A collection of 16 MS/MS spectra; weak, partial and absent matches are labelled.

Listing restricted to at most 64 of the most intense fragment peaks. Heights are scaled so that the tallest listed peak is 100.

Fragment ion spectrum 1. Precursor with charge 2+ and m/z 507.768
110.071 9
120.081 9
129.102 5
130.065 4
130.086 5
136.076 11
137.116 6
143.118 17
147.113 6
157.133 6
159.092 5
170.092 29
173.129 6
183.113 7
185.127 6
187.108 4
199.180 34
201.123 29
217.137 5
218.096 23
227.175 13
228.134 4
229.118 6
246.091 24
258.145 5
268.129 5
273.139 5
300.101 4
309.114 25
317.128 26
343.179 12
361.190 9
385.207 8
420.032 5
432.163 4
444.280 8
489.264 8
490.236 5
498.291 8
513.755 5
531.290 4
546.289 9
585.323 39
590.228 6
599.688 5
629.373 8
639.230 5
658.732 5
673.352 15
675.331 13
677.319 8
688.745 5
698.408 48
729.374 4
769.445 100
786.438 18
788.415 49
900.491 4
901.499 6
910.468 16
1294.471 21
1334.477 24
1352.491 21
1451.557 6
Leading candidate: NMALSIAER[Label:13C(6)15N(4)] (prob. 99%)
Species: Homo sapiens | Stretches of unproven order: A7-E8
Interpreted peaks:
| m/z | ion |
|---|---|
| 185.127 | y1 +R[Label:13C(6)15N(4)] |
| 385.207 | y3 +AE |
| 498.291 | y4 +I |
| 585.323 | y5 +S |
| 698.408 | y6 +L |
| 769.445 | y7 +A |
| 900.491 | y8 +M |
| 246.091 | b2 +NM |
| 317.128 | b3 +A |
| 300.101 | b3-NH3 |
| 218.096 | a2 |

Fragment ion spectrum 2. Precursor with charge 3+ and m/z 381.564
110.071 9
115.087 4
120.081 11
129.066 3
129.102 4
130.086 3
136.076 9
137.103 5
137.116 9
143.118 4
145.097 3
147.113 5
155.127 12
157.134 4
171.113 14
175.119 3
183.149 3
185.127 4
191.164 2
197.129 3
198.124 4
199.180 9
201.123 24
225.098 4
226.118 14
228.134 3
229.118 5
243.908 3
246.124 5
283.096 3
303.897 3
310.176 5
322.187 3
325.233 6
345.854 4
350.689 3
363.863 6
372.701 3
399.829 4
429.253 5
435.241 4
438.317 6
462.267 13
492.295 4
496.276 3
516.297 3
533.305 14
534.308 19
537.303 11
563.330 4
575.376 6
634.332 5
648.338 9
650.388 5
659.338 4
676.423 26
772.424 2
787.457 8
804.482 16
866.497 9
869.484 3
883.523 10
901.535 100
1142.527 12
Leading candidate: LGAPQTHLGLK[Label:13C(6)15N(2)] (prob. 99%)
Stretches of unproven order: L1-G2, G9-L10
Interpreted peaks:
| m/z | ion |
|---|---|
| 155.127 | y1 +K[Label:13C(6)15N(2)] |
| 325.233 | y3 +GL |
| 438.317 | y4 +L |
| 575.376 | y5 +H |
| 676.423 | y6 +T |
| 804.482 | y7 +Q |
| 901.535 | y8 +P |
| 171.113 | b2 +LG |
| 137.116 | y1-H2O |
| 787.457 | y7-NH3 |
| 883.523 | y8-H2O |
| 143.118 | a2 |
| 129.066 | int GA |
| 198.124 | int PQ-CO |
| 226.118 | int PQ |
| 634.332 | int PQTHLG |
| 110.071 | imm H |

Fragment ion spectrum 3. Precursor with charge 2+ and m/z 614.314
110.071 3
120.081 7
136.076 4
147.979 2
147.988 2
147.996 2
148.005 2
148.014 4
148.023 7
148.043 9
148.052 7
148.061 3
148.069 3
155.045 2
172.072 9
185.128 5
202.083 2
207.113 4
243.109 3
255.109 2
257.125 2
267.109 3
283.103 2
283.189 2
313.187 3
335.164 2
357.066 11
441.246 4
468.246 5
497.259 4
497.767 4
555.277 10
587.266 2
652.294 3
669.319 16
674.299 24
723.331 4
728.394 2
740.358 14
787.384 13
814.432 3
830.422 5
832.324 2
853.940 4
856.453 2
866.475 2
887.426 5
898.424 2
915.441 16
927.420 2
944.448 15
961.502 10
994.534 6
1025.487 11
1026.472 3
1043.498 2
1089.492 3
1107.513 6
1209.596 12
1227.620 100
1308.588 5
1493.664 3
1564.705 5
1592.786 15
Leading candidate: LAQQISDEASR[Label:13C(6)15N(4)] (prob. 99%)
Species: Homo sapiens | Stretches of unproven order: L1-A2, D7-S10
Interpreted peaks:
| m/z | ion |
|---|---|
| 587.266 | y5 |
| 674.299 | y6 +S |
| 787.384 | y7 +I |
| 915.441 | y8 +Q |
| 185.128 | b2 +LA |
| 313.187 | b3 +Q |
| 441.246 | b4 +Q |
| 1043.498 | b10 |
| 1025.487 | b10-H2O |
| 1026.472 | b10-NH3 |
| 1227.620 | precursor |

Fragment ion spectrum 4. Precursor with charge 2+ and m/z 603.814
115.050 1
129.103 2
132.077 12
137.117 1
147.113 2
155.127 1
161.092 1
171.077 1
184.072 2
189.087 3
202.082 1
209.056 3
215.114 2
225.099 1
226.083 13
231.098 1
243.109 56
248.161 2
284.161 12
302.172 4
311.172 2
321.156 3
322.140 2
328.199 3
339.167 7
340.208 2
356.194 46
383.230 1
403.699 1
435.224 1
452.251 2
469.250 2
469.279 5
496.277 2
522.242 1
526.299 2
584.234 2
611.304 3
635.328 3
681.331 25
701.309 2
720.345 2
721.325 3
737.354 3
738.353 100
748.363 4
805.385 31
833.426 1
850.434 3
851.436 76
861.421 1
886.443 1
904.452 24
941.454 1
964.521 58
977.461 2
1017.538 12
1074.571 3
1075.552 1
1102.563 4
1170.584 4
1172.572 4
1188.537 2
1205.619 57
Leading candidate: NQLLGPDENAK[Label:13C(6)15N(2)] (prob. 99%)
Species: Homo sapiens | Stretches of unproven order: N1-Q2, P6-D7, N9-A10
Interpreted peaks:
| m/z | ion |
|---|---|
| 155.127 | y1 +K[Label:13C(6)15N(2)] |
| 340.208 | y3 +NA |
| 469.250 | y4 +E |
| 681.331 | y6 +PD |
| 738.353 | y7 +G |
| 851.436 | y8 +L |
| 964.521 | y9 +L |
| 243.109 | b2 +NQ |
| 356.194 | b3 +L |
| 469.279 | b4 +L |
| 526.299 | b5 +G |
| 137.117 | y1-H2O |
| 720.345 | y7-H2O |
| 721.325 | y7-NH3 |
| 833.426 | y8-H2O |
| 1074.571 | y10-H2O |
| 1075.552 | y10-NH3 |
| 225.099 | b2-H2O |
| 226.083 | b2-NH3 |
| 339.167 | b3-NH3 |
| 452.251 | b4-NH3 |
| 215.114 | a2 |
| 328.199 | a3 |

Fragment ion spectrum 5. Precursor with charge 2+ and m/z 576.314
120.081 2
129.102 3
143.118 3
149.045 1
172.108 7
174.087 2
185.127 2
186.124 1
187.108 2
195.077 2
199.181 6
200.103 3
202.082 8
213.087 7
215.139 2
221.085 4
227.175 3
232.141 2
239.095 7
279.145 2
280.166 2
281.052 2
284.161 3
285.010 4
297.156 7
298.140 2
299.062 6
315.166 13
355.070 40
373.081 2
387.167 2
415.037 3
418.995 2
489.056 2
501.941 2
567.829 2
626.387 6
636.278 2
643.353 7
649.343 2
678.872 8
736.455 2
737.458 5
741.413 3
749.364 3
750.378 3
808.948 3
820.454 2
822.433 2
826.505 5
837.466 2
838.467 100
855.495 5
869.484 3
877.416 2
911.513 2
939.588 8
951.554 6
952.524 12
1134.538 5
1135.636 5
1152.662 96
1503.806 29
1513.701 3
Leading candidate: no reliable match

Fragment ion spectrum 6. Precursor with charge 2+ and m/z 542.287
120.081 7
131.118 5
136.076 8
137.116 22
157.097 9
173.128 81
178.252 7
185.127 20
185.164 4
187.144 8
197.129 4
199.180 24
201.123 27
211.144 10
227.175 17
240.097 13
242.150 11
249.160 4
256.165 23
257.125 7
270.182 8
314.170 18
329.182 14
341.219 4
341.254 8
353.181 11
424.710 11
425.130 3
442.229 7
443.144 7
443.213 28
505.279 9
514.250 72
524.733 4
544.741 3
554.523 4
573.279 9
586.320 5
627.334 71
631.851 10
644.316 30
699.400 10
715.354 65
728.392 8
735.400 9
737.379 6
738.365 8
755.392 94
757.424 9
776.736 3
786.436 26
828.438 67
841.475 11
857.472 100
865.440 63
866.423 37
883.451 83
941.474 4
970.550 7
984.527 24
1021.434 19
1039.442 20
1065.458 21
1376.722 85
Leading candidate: SLQQLAEER[Label:13C(6)15N(4)] (prob. 99%)
Species: Homo sapiens | Stretches of unproven order: S1-L2
Interpreted peaks:
| m/z | ion |
|---|---|
| 185.127 | y1 +R[Label:13C(6)15N(4)] |
| 314.170 | y2 +E |
| 443.213 | y3 +E |
| 514.250 | y4 +A |
| 627.334 | y5 +L |
| 755.392 | y6 +Q |
| 883.451 | y7 +Q |
| 442.229 | y7++ |
| 201.123 | b2 +SL |
| 329.182 | b3 +Q |
| 737.379 | y6-H2O |
| 738.365 | y6-NH3 |
| 865.440 | y7-H2O |
| 866.423 | y7-NH3 |
| 173.128 | a2 |
| 242.150 | int LQ |
| 257.125 | int QQ |

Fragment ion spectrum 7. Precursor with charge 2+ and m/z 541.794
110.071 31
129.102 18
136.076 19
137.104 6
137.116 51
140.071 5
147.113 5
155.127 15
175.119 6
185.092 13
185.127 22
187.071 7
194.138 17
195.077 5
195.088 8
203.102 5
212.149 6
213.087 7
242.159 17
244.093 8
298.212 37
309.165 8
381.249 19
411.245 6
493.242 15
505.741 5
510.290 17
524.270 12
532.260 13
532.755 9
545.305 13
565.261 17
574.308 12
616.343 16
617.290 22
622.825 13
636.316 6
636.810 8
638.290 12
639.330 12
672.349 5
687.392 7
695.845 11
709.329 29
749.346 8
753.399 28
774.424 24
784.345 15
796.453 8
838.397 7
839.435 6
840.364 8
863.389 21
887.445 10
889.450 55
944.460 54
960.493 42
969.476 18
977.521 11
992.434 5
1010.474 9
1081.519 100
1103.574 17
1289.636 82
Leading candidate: GK[Label:13C(6)15N(2)]DSLYAQGK[Label:13C(6)15N(2)] (prob. 99%)
Species: Homo sapiens | Stretches of unproven order: G1-K2, A7-Q8
Interpreted peaks:
| m/z | ion |
|---|---|
| 155.127 | y1 +K[Label:13C(6)15N(2)] |
| 212.149 | y2 +G |
| 411.245 | y4 +AQ |
| 574.308 | y5 +Y |
| 687.392 | y6 +L |
| 774.424 | y7 +S |
| 889.450 | y8 +D |
| 194.138 | b2 +GK[Label:13C(6)15N(2)] |
| 309.165 | b3 +D |
| 672.349 | b6 +SLY |
| 137.116 | y1-H2O |
| 136.076 | imm Y |

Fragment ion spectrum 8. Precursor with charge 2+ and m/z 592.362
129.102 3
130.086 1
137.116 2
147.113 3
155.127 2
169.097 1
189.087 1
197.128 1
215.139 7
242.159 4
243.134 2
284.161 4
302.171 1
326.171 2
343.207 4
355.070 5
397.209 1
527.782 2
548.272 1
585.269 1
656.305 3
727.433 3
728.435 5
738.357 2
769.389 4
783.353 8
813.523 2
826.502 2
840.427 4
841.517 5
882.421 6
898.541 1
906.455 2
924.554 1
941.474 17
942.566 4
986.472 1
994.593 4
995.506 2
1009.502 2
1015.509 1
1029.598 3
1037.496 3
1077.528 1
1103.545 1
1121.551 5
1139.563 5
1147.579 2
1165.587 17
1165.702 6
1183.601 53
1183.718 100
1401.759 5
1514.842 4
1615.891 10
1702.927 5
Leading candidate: R[Label:13C(6)15N(4)]LIFSTITSK[Label:13C(6)15N(2)] (prob. 60%)
Interpreted peaks:
| m/z | ion |
|---|---|
| 155.127 | y1 +K[Label:13C(6)15N(2)] |
| 242.159 | y2 +S |
| 343.207 | y3 +T |
| 728.435 | b6 |
| 841.517 | b7 +I |
| 942.566 | b8 +T |
| 1029.598 | b9 +S |
| 137.116 | y1-H2O |
| 924.554 | b8-H2O |
| 813.523 | a7 |
| 1183.718 | precursor |

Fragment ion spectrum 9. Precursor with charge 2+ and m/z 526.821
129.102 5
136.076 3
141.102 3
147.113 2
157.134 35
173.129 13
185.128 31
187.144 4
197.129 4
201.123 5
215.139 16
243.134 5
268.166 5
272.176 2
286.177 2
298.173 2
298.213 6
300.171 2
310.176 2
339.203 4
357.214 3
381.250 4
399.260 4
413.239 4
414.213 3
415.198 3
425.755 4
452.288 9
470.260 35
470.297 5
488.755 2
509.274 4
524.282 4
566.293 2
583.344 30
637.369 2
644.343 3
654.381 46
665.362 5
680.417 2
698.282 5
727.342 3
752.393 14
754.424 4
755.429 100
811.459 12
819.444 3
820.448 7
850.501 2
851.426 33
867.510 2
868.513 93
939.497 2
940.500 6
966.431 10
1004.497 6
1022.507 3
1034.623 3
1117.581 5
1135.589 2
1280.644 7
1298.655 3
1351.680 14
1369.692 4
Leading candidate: AIITALGVER[Label:13C(6)15N(4)] (prob. 99%)
Species: Homo sapiens | Stretches of unproven order: A1-I2, V8-E9
Interpreted peaks:
| m/z | ion |
|---|---|
| 413.239 | y3 +VER[Label:13C(6)15N(4)] |
| 470.260 | y4 +G |
| 583.344 | y5 +L |
| 654.381 | y6 +A |
| 755.429 | y7 +T |
| 185.128 | b2 +AI |
| 298.213 | b3 +I |
| 399.260 | b4 +T |
| 470.297 | b5 +A |
| 868.513 | b9 |
| 425.755 | y8-H2O++ |
| 381.250 | b4-H2O |
| 452.288 | b5-H2O |
| 850.501 | b9-H2O |
| 157.134 | a2 |
| 187.144 | int IT-CO |
| 197.129 | int IT-H2O |
| 215.139 | int IT |
| 268.166 | int ITA-H2O |
| 286.177 | int ITA |

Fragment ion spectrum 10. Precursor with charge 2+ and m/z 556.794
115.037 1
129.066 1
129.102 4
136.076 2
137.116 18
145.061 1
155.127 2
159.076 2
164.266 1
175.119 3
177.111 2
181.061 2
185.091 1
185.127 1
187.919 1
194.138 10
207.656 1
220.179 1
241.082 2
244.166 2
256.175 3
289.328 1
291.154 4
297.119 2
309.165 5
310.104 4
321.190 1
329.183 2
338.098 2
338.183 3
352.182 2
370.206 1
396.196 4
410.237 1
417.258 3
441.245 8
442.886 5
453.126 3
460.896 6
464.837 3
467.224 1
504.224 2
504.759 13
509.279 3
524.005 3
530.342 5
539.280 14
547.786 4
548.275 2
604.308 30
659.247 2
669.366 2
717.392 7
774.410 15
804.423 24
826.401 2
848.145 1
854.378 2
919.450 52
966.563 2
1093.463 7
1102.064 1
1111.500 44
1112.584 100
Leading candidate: GK[Label:13C(6)15N(2)]DSLYAQGR[Label:13C(6)15N(4)] (prob. 99%)
Species: Homo sapiens | Stretches of unproven order: G1-K2, Q8-G9
Interpreted peaks:
| m/z | ion |
|---|---|
| 185.127 | y1 +R[Label:13C(6)15N(4)] |
| 370.206 | y3 +QG |
| 441.245 | y4 +A |
| 604.308 | y5 +Y |
| 717.392 | y6 +L |
| 804.423 | y7 +S |
| 919.450 | y8 +D |
| 194.138 | b2 +GK[Label:13C(6)15N(2)] |
| 309.165 | b3 +D |
| 396.196 | b4 +S |
| 509.279 | b5 +L |
| 177.111 | b2-NH3 |
| 291.154 | b3-H2O |
| 547.786 | precursor-H2O++ |
| 548.275 | precursor-NH3++ |
| 1112.584 | precursor |
| 136.076 | imm Y |

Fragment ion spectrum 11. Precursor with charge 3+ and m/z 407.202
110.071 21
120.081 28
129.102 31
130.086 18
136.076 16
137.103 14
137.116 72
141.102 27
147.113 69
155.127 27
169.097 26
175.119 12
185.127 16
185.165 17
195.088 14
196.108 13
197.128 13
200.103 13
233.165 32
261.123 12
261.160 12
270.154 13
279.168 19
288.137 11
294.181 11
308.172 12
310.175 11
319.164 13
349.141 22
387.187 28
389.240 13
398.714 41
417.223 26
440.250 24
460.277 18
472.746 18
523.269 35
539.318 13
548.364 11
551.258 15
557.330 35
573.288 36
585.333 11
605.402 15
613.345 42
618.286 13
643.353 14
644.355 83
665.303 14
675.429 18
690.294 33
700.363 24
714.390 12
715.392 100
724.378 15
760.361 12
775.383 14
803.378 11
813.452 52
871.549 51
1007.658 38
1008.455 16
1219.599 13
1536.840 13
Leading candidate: GK[Label:13C(6)15N(2)]EHDDIFDK[Label:13C(6)15N(2)] (prob. 90%)
Species: Homo sapiens | Stretches of unproven order: G1-H4
Interpreted peaks:
| m/z | ion |
|---|---|
| 155.127 | y1 +K[Label:13C(6)15N(2)] |
| 270.154 | y2 +D |
| 417.223 | y3 +F |
| 760.361 | y6 +DDI |
| 288.137 | b5++ |
| 690.294 | b6 +D |
| 803.378 | b7 +I |
| 137.116 | y1-H2O |
| 1008.455 | y8-H2O |
| 775.383 | a7 |
| 1219.599 | precursor |
| 110.071 | imm H |
| 120.081 | imm F |

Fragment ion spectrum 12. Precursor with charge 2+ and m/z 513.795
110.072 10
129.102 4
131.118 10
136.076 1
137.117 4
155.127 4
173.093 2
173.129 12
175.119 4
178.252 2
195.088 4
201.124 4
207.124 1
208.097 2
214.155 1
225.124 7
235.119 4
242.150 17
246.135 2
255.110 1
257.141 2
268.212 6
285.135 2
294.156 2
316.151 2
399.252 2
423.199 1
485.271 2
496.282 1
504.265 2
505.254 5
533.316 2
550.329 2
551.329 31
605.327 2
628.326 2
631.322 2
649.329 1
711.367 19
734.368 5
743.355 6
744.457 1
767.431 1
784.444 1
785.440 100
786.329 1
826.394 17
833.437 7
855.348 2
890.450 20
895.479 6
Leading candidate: LQPHPGLEK[Label:13C(6)15N(2)] (prob. 30%)
Interpreted peaks:
| m/z | ion |
|---|---|
| 155.127 | y1 +K[Label:13C(6)15N(2)] |
| 551.329 | y5 |
| 785.440 | y7 +PH |
| 242.150 | b2 +LQ |
| 137.117 | y1-H2O |
| 533.316 | y5-H2O |
| 767.431 | y7-H2O |
| 895.479 | y8-H2O |
| 225.124 | b2-NH3 |
| 214.155 | a2 |
| 207.124 | int PH-CO |
| 235.119 | int PH |
| 631.322 | int PHPGLE |
| 110.072 | imm H |

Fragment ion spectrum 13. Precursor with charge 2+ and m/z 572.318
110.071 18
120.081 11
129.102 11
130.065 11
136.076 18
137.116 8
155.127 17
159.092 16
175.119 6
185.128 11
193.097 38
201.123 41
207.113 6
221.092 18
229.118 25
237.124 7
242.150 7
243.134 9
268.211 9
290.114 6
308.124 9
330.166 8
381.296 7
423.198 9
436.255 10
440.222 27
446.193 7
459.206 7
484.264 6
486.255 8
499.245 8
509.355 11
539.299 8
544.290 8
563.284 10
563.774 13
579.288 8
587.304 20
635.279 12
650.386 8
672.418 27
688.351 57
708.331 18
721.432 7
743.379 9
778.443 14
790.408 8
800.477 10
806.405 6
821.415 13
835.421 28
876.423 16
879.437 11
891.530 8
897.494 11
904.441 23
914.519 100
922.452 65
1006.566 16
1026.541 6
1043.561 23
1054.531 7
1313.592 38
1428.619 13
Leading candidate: HGDLPDIQIK[Label:13C(6)15N(2)] (prob. 55%)
Interpreted peaks:
| m/z | ion |
|---|---|
| 155.127 | y1 +K[Label:13C(6)15N(2)] |
| 268.211 | y2 +I |
| 509.355 | y4 +IQ |
| 721.432 | y6 +PD |
| 1006.566 | y9 +GDL |
| 423.198 | b4 |
| 635.279 | b6 +PD |
| 876.423 | b8 +IQ |
| 137.116 | y1-H2O |
| 486.255 | b9-H2O++ |
| 110.071 | imm H |

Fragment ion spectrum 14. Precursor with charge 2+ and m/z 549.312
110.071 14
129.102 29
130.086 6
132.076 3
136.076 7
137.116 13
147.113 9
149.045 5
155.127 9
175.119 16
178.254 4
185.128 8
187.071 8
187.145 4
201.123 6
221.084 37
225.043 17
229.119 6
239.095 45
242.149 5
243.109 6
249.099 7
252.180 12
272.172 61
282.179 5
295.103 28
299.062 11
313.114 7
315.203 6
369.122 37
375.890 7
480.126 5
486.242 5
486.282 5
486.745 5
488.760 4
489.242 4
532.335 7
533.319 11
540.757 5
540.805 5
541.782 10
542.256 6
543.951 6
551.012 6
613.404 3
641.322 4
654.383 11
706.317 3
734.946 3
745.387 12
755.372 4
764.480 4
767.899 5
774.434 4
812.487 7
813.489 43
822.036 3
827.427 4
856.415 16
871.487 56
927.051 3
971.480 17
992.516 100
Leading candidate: GEVPPK[Label:13C(6)15N(2)]ETPK[Label:13C(6)15N(2)] (prob. 35%)
Interpreted peaks:
| m/z | ion |
|---|---|
| 155.127 | y1 +K[Label:13C(6)15N(2)] |
| 252.180 | y2 +P |
| 812.487 | y7 |
| 187.071 | b2 +GE |
| 137.116 | y1-H2O |

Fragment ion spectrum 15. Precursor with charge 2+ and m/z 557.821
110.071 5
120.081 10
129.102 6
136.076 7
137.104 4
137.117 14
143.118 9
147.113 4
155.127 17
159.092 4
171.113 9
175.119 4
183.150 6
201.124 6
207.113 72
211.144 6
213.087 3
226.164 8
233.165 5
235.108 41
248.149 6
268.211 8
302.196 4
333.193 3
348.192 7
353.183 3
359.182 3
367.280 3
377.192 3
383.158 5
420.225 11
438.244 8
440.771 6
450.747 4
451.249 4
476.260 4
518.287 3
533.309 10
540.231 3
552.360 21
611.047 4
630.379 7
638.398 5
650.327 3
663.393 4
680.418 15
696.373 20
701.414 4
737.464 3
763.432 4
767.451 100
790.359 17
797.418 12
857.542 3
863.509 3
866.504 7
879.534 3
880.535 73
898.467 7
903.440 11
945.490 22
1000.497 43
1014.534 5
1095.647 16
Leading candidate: SFLSQGQVLK[Label:13C(6)15N(2)] (prob. 99%)
Species: Homo sapiens | Stretches of unproven order: S1-F2, G6-Q7
Interpreted peaks:
| m/z | ion |
|---|---|
| 155.127 | y1 +K[Label:13C(6)15N(2)] |
| 268.211 | y2 +L |
| 367.280 | y3 +V |
| 552.360 | y5 +GQ |
| 680.418 | y6 +Q |
| 767.451 | y7 +S |
| 880.535 | y8 +L |
| 440.771 | y8++ |
| 235.108 | b2 +SF |
| 348.192 | b3 +L |
| 137.117 | y1-H2O |
| 663.393 | y6-NH3 |
| 863.509 | y8-NH3 |
| 207.113 | a2 |
| 201.124 | int LS |
| 120.081 | imm F |

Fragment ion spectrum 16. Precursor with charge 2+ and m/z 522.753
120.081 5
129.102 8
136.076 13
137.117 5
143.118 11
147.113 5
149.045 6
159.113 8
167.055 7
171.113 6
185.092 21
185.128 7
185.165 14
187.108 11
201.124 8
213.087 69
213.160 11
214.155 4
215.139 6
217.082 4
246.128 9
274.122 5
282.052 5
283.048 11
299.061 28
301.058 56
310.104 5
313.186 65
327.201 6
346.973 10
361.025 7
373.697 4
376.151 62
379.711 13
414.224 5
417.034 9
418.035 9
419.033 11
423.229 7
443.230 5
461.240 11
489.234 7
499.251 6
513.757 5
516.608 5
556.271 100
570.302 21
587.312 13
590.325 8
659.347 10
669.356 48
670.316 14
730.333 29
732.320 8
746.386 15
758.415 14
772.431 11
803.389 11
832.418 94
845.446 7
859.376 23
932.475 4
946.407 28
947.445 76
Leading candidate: PDYLGADQR[Label:13C(6)15N(4)] (prob. 99%)
Species: Homo sapiens | Stretches of unproven order: A6-D7
Interpreted peaks:
| m/z | ion |
|---|---|
| 185.128 | y1 +R[Label:13C(6)15N(4)] |
| 313.186 | y2 +Q |
| 499.251 | y4 +AD |
| 556.271 | y5 +G |
| 669.356 | y6 +L |
| 832.418 | y7 +Y |
| 947.445 | y8 +D |
| 213.087 | b2 +PD |
| 376.151 | b3 +Y |
| 489.234 | b4 +L |
| 732.320 | b7 +GAD |
| 185.092 | a2 |
| 461.240 | a4 |
| 143.118 | int LG-CO |
| 171.113 | int LG |
| 136.076 | imm Y |

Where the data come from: The biological material was derived from Homo sapiens. The sample: strain: Jurkat T cells with heavy-labelled Raji B cells; material: PD-1-OST affinity-purified complexes from cell lysate; extract: Strep-Tactin affinity purification. The protease here was trypsin. The measurements were made on Orbitrap Fusion Lumos. Fragment peaks have been charge-reduced to 1+ wherever their charge could be determined.